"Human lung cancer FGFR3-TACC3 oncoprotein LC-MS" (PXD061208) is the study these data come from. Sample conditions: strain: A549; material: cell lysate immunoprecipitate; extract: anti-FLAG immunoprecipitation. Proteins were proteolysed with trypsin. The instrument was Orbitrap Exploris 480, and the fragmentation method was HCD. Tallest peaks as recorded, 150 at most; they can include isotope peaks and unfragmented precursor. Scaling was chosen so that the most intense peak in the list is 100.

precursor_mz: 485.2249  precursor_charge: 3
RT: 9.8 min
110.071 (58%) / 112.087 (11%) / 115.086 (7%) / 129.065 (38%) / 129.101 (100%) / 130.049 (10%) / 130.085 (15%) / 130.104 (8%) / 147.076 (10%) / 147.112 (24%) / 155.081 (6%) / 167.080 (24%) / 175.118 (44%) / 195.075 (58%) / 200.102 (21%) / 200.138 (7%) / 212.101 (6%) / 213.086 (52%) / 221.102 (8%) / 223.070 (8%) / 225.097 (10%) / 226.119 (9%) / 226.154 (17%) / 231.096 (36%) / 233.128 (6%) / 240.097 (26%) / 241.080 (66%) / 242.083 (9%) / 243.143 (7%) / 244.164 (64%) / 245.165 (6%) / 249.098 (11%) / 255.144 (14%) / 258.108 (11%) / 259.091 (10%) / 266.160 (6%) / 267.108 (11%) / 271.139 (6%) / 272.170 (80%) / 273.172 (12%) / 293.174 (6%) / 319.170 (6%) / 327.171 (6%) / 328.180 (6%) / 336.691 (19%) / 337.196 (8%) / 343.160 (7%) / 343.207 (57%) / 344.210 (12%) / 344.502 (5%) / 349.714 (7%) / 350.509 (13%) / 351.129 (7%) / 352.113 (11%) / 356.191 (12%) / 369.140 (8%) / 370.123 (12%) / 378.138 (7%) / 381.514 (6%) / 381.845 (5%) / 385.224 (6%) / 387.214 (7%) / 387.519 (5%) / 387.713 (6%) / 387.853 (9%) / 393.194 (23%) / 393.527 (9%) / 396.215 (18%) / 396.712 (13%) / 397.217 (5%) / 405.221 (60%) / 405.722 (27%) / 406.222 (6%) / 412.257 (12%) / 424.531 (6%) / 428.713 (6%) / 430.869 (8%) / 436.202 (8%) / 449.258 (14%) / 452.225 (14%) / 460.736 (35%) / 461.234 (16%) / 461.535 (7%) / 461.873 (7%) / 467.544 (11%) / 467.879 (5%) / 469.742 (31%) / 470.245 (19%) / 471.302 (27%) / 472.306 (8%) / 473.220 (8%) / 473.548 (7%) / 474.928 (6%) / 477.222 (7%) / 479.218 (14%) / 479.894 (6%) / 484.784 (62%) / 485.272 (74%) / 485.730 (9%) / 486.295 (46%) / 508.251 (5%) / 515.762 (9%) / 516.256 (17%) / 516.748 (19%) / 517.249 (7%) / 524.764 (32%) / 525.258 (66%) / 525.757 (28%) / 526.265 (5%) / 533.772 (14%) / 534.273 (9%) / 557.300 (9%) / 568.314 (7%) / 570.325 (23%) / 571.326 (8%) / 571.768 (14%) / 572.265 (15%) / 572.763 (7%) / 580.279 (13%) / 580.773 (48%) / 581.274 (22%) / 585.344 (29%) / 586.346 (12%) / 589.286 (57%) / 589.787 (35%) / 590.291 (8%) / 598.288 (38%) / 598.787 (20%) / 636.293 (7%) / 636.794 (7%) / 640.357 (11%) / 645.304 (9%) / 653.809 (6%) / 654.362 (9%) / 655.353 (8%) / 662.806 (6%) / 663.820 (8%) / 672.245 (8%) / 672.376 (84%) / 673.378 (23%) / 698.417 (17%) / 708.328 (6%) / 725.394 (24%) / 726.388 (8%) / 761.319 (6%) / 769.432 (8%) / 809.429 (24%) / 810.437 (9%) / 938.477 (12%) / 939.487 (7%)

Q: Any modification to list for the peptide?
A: No modifications to list.

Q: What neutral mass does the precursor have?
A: Multiplying (m/z − 1.00728) by 3 gives a neutral mass of 1452.653 Da.

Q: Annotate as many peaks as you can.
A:
y6	672.38
y2	272.17
b2-H2O	241.08
y9-NH3++	525.26
y7++	405.22
Imm-H	110.07
y10-H2O++	589.29
y3	343.21
y1	175.12
y10++	598.29
a2	231.10
y10-H2O++ isotope	589.79
y8-H2O++	460.74
y9-H2O++	524.76
y8++	469.74
y5	585.34
y9-NH3++ isotope	525.76
y7++ isotope	405.72
y4	471.30
internal EQ-H2O	240.10
y7	809.43
y6 isotope	673.38
y10++ isotope	598.79
y8++ isotope	470.25
y6++	336.69
y7-H2O++	396.22
y8-H2O++ isotope	461.23
y9++	533.77
y2-NH3	255.14
parent-H2O+++	479.22
b3-H2O	370.12
y8	938.48
y2 isotope	273.17
y3 isotope	344.21
y5 isotope	586.35
Imm-R-NH3	112.09
internal EH	267.11
internal EH-H2O	249.10
internal EQ	258.11
b2	259.09
internal HS	225.10
y7 isotope	810.44
y6-H2O	654.36
b2-H2O isotope	242.08
y9++ isotope	534.27
y10-H2O++ 2nd isotope	590.29
y6-NH3	655.35
y4 isotope	472.31
y6++ isotope	337.20
internal NK	243.14
internal KA	200.14
y8 isotope	939.49
y5-NH3	568.31
y11++	662.81
y5++	293.17
y7++ 2nd isotope	406.22
y6-NH3++	328.18
y11-H2O++	653.81

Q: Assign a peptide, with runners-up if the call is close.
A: {"EEEQEHSNKAPR": "99%"}

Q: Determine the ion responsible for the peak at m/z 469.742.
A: m/z 469.742 is due to y8++, that is, the last 8 residues (EHSNKAPR), charge 2+.

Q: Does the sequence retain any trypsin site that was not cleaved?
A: Missed cleavages: 1; C-terminal to K9.

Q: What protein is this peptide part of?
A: Nucleolar GTP-binding protein 2 (GNL2, Q13823), residues 664 to 675.

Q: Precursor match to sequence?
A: Since the calculated m/z is 485.2271, the error works out to -4.4 ppm.